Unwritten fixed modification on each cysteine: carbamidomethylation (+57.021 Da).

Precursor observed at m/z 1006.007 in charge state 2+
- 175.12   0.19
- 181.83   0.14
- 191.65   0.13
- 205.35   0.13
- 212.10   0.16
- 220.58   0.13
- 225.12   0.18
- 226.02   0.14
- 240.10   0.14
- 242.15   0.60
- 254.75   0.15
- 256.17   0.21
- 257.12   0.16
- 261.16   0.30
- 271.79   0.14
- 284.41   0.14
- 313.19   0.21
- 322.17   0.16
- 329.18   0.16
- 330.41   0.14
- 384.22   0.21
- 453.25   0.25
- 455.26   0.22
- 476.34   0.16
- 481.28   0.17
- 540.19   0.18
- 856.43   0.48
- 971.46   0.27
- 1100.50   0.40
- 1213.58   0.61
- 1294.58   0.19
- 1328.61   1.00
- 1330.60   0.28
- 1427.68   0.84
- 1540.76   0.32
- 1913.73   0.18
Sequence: LQQTLVDIEDNFEKYR
Assignment confidence: confident, 99%
Mods: none
Calculated monoisotopic mass: 2010.0058 Da
Cleavages seen: 9 of 15
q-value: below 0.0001
Protein's organism: Flavobacterium johnsoniae
Precursor neutral mass: 2009.999 Da
Order not fixed by the main ion series: L1-Q2, Q3-T4, N11-Y15
Ions assigned: 175.12 y1, 225.12 b2-NH3, 242.15 b2, 257.12 internal QQ, 453.25 b4-H2O, 856.43 y6, 971.46 y7, 1100.50 y8, 1213.58 y9, 1328.61 y10, 1427.68 y11, 1540.76 y12

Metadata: Sample from Flavobacterium johnsoniae UW101. Conditions of this sample: strain: UW101; extract: SDS-PAGE gel bands, trypsin digest. The peptides result from digestion with trypsin. MS/MS acquired on Orbitrap Fusion Lumos.